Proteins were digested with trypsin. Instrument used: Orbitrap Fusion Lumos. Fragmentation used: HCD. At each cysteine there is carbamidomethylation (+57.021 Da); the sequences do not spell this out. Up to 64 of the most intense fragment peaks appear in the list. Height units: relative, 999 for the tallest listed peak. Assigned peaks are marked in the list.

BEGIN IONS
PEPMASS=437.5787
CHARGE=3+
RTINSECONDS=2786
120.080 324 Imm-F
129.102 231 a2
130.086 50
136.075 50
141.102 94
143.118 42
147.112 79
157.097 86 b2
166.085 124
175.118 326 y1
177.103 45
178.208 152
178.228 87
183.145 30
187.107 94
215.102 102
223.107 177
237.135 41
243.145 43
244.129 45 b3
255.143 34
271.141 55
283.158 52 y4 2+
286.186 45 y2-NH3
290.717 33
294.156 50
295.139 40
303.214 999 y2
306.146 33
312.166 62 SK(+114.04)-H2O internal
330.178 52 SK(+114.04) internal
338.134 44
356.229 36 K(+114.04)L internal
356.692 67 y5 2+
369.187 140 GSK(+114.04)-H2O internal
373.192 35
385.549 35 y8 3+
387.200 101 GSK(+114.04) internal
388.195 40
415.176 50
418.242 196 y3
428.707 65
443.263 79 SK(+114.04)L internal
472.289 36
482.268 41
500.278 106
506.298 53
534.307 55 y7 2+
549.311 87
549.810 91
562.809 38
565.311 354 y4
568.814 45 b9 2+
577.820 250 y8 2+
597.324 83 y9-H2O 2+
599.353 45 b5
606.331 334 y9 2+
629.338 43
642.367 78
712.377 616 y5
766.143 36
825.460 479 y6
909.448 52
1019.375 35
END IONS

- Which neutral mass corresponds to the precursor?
  Taking the proton mass 1.00728 off the m/z and then multiplying by 3 gives 1309.714 Da.

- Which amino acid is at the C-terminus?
  Arginine (R).

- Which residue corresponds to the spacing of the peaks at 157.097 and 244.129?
  Gap: 87.032 | Match: serine (S) | Residue mass: 87.032

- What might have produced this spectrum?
  1. VGSK(+114.04)LFFDKR [99%]